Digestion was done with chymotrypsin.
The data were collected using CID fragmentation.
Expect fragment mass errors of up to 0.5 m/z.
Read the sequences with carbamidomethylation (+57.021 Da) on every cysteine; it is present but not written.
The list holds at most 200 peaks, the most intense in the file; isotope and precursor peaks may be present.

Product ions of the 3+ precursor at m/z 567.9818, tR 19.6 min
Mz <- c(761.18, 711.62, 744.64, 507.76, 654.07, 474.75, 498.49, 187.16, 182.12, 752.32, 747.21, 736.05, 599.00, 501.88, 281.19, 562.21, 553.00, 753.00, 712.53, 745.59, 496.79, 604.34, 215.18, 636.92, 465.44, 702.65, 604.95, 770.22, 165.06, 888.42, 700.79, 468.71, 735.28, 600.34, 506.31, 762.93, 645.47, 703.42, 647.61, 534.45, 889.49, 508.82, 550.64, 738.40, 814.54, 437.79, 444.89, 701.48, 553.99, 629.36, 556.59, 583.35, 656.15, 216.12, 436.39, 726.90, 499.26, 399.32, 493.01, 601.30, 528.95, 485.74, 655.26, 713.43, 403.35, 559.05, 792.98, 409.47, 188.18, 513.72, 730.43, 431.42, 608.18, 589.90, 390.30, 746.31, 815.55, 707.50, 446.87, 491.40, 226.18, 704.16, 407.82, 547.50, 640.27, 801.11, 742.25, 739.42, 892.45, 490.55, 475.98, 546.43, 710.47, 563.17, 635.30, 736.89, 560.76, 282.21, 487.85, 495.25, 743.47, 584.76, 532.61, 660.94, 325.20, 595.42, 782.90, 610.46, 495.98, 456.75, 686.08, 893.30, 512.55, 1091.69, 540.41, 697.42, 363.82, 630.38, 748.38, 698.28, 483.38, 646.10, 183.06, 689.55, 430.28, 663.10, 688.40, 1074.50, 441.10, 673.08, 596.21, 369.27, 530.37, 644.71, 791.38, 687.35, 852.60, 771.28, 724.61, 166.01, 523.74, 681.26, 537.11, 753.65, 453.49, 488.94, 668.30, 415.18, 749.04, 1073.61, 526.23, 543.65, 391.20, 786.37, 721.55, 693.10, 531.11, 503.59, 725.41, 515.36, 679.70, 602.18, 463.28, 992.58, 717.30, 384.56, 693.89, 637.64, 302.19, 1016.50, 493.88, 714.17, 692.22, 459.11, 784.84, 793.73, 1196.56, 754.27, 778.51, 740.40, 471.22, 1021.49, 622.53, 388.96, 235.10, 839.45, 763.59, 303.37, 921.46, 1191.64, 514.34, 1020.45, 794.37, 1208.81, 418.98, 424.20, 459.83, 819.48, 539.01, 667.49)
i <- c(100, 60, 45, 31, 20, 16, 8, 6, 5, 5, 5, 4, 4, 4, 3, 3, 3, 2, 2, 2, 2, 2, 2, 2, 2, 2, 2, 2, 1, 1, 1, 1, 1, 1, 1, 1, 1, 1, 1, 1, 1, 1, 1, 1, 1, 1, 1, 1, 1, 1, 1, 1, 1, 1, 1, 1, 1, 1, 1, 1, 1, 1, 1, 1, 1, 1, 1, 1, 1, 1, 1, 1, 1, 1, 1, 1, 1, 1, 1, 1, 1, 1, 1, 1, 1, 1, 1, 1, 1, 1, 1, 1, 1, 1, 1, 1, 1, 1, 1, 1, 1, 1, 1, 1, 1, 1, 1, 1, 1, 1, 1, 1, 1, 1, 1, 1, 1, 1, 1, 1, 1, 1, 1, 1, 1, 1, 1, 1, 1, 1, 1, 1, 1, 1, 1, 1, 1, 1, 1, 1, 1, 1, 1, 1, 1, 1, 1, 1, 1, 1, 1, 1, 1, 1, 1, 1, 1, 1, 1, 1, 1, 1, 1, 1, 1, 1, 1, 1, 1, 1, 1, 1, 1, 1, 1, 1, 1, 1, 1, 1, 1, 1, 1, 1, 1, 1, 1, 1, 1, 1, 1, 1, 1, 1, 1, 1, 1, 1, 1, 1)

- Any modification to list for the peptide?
  No, none.

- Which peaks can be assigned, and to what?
  182.12 -> y1, 281.19 -> y2, 744.64 -> y13^2, 496.79 -> y13^3, 215.18 -> b2, 599.00 -> b11^2, 711.62 -> b13^2, 474.75 -> b13^3, 761.18 -> b14^2, 507.76 -> b14^3, 187.16 -> a2, 562.21 -> precursor-18^3

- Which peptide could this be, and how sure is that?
    TISKAKGQPREPQVY, probability 99%